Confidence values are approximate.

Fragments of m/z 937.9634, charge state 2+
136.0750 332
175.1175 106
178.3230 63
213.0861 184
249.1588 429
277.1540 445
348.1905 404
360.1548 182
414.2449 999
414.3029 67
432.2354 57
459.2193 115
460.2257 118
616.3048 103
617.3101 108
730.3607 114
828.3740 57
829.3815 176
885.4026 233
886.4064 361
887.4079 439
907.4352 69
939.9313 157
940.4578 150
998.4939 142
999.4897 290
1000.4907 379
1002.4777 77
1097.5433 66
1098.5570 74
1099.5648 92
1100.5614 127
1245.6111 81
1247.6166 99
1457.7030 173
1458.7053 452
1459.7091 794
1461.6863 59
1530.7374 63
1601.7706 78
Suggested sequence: YLAAPDFVLGPDSDPAAR - 0.99
Modifications: none
Mass error: -4.7 ppm
Backbone bonds with an ion: 9 of 17
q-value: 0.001
Measured neutral mass: 1873.912 Da
Stretches of unproven order: Y1-L2, A4-F7, P11-D12, S13-D14, P15-A17
Explained peaks:
136.0750 332 Imm-Y
175.1175 106 y1
178.3230 63 unknown
213.0861 184 unknown
249.1588 429 a2
277.1540 445 b2
348.1905 404 b3
360.1548 182 internal-PDF
414.2449 999 y4
414.3029 67 unknown
432.2354 57 unknown
459.2193 115 internal-PDFV
460.2257 118 unknown
616.3048 103 y6
617.3101 108 unknown
730.3607 114 unknown
828.3740 57 y8
829.3815 176 unknown
885.4026 233 y9
886.4064 361 unknown
887.4079 439 unknown
907.4352 69 unknown
939.9313 157 unknown
940.4578 150 unknown
998.4939 142 y10
999.4897 290 unknown
1000.4907 379 unknown
1002.4777 77 unknown
1097.5433 66 y11
1098.5570 74 unknown
1099.5648 92 unknown
1100.5614 127 unknown
1245.6111 81 unknown
1247.6166 99 unknown
1457.7030 173 unknown
1458.7053 452 unknown
1459.7091 794 unknown
1461.6863 59 b14
1530.7374 63 unknown
1601.7706 78 unknown

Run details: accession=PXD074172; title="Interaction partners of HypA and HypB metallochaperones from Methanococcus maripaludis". Species of origin: Methanococcus maripaludis. The sample: material: Strep-Tactin affinity-purified protein complexes. The proteins had been digested by trypsin. Instrument used: Orbitrap Fusion Lumos.